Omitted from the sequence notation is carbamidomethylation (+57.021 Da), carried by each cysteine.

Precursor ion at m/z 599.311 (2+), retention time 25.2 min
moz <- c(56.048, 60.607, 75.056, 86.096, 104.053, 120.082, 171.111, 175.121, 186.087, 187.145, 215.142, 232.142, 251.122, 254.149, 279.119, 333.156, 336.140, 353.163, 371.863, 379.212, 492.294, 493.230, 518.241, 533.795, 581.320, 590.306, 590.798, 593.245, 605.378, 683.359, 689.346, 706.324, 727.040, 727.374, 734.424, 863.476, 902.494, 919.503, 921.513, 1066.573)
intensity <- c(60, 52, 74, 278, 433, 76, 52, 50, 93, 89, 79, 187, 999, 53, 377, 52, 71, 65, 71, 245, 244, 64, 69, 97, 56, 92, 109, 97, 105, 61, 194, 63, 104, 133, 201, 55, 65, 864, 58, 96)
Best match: MFGQELLFGR (0.99)
Calculated mass: 1196.6012 Da
Explained intensity: 77%
Peak assignments:
  86.10 immonium L/I
  104.05 immonium M
  120.08 immonium F
  175.12 y1
  186.09 internal-GQ
  232.14 y2
  251.12 a2
  279.12 b2
  333.16 internal-FGQ
  336.14 b3
  379.21 y3
  492.29 y4
  533.80 y9++
  590.31 p-H2O++
  590.80 p-NH3++
  593.25 b5
  605.38 y5
  706.32 b6
  734.42 y6
  919.50 y8
  1066.57 y9

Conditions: Protease used: trypsin. The method of fragmentation was CID.